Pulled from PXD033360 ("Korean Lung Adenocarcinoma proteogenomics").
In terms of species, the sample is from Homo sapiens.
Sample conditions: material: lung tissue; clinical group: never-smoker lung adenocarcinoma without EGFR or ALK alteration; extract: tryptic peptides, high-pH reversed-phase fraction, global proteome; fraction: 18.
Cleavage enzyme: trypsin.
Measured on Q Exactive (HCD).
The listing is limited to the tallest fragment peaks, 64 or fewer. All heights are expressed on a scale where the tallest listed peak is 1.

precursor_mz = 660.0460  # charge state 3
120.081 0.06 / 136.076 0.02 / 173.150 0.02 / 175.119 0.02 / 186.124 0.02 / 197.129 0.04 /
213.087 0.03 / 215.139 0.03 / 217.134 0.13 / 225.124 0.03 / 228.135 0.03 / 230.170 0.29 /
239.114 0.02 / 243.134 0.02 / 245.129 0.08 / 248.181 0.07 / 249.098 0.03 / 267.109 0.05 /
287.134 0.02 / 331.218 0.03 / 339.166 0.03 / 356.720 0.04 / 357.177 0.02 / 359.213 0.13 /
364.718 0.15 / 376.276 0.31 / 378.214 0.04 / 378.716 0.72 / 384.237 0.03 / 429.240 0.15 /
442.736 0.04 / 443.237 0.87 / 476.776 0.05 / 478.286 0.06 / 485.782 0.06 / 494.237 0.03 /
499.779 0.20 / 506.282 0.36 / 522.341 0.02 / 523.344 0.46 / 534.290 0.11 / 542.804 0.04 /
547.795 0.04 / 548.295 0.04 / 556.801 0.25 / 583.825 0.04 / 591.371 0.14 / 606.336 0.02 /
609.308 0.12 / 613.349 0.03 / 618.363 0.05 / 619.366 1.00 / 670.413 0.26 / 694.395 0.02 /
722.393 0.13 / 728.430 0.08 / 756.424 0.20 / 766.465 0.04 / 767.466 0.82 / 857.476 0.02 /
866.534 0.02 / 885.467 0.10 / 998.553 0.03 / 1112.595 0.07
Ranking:
- (+229.16)-EFLHELNVPFFK(+229.16) (99%)
PTMs: a TMT 6/10/11-plex tag on the N-terminus and a TMT 6/10/11-plex tag on K12; Formula: C91[13C]8H146N18[15N]2O22; Calculated monoisotopic mass: 1977.1130 Da; Error: +1.6 ppm; Explained intensity: 84%; Bond coverage: 11 of 11; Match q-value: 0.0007; Observed mass: 1977.116 Da; Residues whose order the peaks leave open: none
Identified fragments:
619.366: b3
443.237: b5(2+)
767.466: y4
378.716: b4(2+)
523.344: y2
506.282: b2
376.276: y1
230.170: cleaved tag
670.413: y3
556.801: b7(2+)
756.424: b4
499.779: b6(2+)
591.371: a3
217.134: int. PF-CO
359.213: b1
885.467: b5
245.129: int. PF
728.430: a4
1112.595: b7
120.081: immonium F
478.286: a2
267.109: int. HE
548.295: b7-H2O(2+)+i
197.129: int. VP
547.795: b7-H2O(2+)
384.237: y4(2+)
998.553: b6
339.166: int. ELN-H2O
228.135: int. LN
215.139: int. EL-CO
225.124: int. EL-H2O
331.218: a1
249.098: int. HE-H2O
494.237: int. HELN
857.476: a5
866.534: y5
606.336: b8(2+)
357.177: int. ELN
239.114: int. HE-CO
243.134: int. EL